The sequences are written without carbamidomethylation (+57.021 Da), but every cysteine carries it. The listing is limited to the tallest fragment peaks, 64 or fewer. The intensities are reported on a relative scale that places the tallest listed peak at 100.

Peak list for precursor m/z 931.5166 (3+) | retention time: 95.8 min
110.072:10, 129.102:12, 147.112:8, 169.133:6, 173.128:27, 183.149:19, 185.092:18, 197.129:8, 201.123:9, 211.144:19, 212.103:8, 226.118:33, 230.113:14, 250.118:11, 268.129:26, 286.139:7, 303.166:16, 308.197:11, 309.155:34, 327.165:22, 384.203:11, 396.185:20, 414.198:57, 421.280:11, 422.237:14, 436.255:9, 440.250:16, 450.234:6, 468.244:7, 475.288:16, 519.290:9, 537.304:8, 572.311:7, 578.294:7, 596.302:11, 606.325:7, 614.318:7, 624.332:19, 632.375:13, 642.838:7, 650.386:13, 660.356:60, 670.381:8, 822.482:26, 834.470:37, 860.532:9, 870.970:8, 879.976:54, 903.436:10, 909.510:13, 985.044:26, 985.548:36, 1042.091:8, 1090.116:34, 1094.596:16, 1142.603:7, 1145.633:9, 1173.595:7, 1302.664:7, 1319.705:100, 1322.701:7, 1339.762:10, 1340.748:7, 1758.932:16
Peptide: SLPSTQPLPLPQTLPQGQSPHLTQVK (highly likely)
PTMs: none
Molecular formula: C125H206N34O38
Calculated mass: 2791.5232 Da
Precursor mass error: +1.7 ppm
Bonds covered: 11 of 25
Species: Homo sapiens
Order taken from the database: S1-L2, P3-Q6, P7-L8, P9-L10, P11-L14, P15-Q16, P20-L22, T23-V25
Labelled peaks:
1319.71 → y12+
660.36 → y12++
414.20 → int PSTQ
879.98 → y16++
985.55 → y18++ isotope
1090.12 → y20++
309.16 → int TQP-H2O
226.12 → int QP
173.13 → a2+
985.04 → y18++
268.13 → int PST-H2O
822.48 → y7+
327.17 → int TQP
211.14 → int LP
183.15 → int LP-CO
624.33 → int PSTQPL
185.09 → int PS
475.29 → y4+
1094.60 → y10+
440.25 → int TQPL
1758.93 → y16+
230.11 → int TQ
650.39 → int PLPQTL
909.51 → y8+
129.10 → y1-H2O+
421.28 → int PLPL
596.30 → b6-H2O+
308.20 → int PLP
110.07 → H immonium
201.12 → b2+
436.26 → int QPLP
1145.63 → y21-NH3++
519.29 → y9++
147.11 → y1+
212.10 → int TQ-H2O
537.30 → int PLPQT
870.97 → y16-H2O++
286.14 → int PST
614.32 → b6+
1302.66 → y12-NH3+
468.24 → b5-H2O+

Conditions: The sample comes from Homo sapiens. Sample conditions: material: ejaculated spermatozoa. Fragmentation = HCD.